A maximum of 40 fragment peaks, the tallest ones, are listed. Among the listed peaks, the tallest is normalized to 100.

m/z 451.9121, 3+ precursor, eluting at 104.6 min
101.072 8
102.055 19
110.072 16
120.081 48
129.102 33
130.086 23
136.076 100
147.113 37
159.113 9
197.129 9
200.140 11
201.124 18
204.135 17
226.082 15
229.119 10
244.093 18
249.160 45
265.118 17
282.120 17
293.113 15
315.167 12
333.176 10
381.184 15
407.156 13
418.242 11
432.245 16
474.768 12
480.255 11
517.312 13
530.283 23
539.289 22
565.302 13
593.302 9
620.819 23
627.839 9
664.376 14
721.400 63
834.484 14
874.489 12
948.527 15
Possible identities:
#1 LYENLGFVRDK	99%
Modifications: none; Molecular formula: C62H96N16O18; Calculated monoisotopic mass: 1352.7089 Da; Cleavages seen: 9 of 10; Protein: N-alpha-acetyltransferase 30 (NAA30, Q147X3); Location: 332-342; Organism: Homo sapiens
Fragment annotation: 102.055 is E immonium; 120.081 is F immonium; 129.102 is y(1)-H2O; 130.086 is y(1)-NH3; 136.076 is Y immonium; 147.113 is y(1); 226.082 is EN-H2O internal; 244.093 is EN internal; 249.160 is a(2); 265.118 is YE-CO internal; 293.113 is YE internal; 407.156 is YEN internal; 418.242 is y(3); 474.768 is y(8)^2; 517.312 is y(4); 530.283 is y(9)-H2O^2; 539.289 is y(9)^2; 620.819 is y(10)^2; 664.376 is y(5); 721.400 is y(6); 834.484 is y(7); 948.527 is y(8)

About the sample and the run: Sample organism: Homo sapiens. Sample conditions: material: colorectal tissue, microdissected cells (FFPE); clinical group: adenoma. Enzyme: trypsin. Spectra were acquired by HCD fragmentation.